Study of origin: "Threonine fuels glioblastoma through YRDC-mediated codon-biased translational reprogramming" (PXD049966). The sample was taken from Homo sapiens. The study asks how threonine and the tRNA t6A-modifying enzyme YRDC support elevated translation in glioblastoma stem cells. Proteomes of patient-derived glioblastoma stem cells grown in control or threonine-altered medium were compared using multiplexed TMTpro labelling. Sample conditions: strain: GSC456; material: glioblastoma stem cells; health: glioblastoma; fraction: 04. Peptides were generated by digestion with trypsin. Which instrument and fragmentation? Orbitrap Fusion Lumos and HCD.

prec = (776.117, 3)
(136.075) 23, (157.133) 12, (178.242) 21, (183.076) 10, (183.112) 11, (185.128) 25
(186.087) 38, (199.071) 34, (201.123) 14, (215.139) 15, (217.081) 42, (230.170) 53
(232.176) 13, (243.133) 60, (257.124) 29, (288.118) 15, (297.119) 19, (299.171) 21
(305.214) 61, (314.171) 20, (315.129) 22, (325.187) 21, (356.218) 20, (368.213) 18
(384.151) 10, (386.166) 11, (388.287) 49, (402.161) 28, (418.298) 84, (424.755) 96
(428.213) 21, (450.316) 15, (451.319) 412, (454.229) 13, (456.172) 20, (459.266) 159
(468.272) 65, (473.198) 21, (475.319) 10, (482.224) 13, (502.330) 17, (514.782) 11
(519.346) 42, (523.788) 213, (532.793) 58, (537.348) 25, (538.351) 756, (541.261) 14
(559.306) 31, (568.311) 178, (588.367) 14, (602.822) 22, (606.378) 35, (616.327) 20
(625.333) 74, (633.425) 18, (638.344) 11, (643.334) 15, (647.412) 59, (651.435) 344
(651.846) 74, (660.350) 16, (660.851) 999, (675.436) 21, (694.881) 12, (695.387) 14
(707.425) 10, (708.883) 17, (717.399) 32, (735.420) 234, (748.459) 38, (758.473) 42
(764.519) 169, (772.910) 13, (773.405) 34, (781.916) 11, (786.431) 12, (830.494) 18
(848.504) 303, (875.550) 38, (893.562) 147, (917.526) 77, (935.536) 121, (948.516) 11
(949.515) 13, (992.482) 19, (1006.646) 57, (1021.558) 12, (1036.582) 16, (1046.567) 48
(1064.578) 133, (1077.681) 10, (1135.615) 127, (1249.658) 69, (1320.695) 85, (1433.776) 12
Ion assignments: y1 +K[TMTpro] (451.319) | y2 +S (538.351) | y3 +L (651.435) | y4 +L (764.519) | y5 +E (893.562) | y6 +L (1006.646) | y7 +A (1077.681) | b1 +[TMTpro]-I (418.298) | b2 +T (519.346) | b3 +S (606.378) | b4 +E (735.420) | b5 +L (848.504) | b6 +S (935.536) | b7 +E (1064.578) | b8 +A (1135.615) | b9 +N (1249.658) | b10 +A (1320.695) | b11 +L (1433.776) | y3-H2O (633.425) | y5-H2O (875.550) | b3-H2O (588.367) | b5-H2O (830.494) | b6-H2O (917.526) | b7-H2O (1046.567) | a4 (707.425) | a7 (1036.582) | int. AL-CO (157.133) | int. LS-H2O (183.112) | int. AL (185.128) | int. AN (186.087) | int. SE-H2O (199.071) | int. LS (201.123) | int. EL-CO (215.139) | int. SE (217.081) | int. EL (243.133) | int. ANA (257.124) | int. SEA (288.118) | int. EAN-H2O (297.119) | int. NAL (299.171) | int. ALE (314.171) | int. EAN (315.129) | int. LEL (356.218) | int. EANA (386.166) | int. SEAN (402.161) | int. NALE (428.213) | intact tag (305.214)
Plausible peptides:
1. [TMTpro]-ITSELSEANALELLSK[TMTpro], 0.99
Modifications: a TMTpro tag on the N-terminus and a TMTpro tag on K16
Molecular formula: C90[13C]14H178N20[15N]4O34
Calculated mass: 2325.3288 Da
Share of listed intensity explained: 58%
Organism: Homo sapiens
Precursor neutral mass: 2325.329 Da
Order taken from the database: none